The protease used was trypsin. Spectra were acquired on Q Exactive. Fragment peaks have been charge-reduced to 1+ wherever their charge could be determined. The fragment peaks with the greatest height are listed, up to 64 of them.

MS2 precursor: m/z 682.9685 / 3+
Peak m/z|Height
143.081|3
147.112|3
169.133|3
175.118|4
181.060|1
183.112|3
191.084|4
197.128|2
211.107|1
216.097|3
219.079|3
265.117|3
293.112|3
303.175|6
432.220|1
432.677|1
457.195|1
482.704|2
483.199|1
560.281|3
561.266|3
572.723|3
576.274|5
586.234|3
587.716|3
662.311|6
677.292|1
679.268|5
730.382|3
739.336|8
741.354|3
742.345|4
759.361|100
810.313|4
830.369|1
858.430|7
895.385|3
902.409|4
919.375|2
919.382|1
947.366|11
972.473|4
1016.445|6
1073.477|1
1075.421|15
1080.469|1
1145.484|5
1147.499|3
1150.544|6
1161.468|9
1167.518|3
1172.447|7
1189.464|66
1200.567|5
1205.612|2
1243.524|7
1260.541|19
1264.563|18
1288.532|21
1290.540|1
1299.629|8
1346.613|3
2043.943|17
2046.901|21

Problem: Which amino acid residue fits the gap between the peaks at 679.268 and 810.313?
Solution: The distance between the peaks is 131.045, which fits the residue mass of methionine (M), 131.040.

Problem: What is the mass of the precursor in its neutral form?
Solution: 2045.884 Da, i.e. (m/z − 1.00728) × 3.

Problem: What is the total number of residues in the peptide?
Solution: Residue count: 17.

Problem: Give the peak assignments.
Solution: y1 (175.118), y2 (303.175), y3 (432.220), y4 (561.266), y5 (662.311), y6 (759.361), y7 (858.430), y8 (972.473), b2 (211.107), b6 (679.268), b7 (810.313), b8 (947.366), b9 (1075.421), b10 (1189.464), b11 (1288.532), y6-18 (741.354), y6-17 (742.345), b10-17 (1172.447), b10-18^2 (586.234), a2 (183.112), a8 (919.375), a10 (1161.468), a11 (1260.541), p-17^3 (677.292), p (2046.901), internal VP-28 (169.133), internal VP (197.128), internal PTEE (457.195)

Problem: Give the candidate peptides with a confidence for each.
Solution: {"[Gln->pyro-Glu]-QVDSEHMHQNVPTEEQR": 0.99}

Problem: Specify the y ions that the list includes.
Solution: y1, y2, y3, y4, y5, y6, y7 and y8.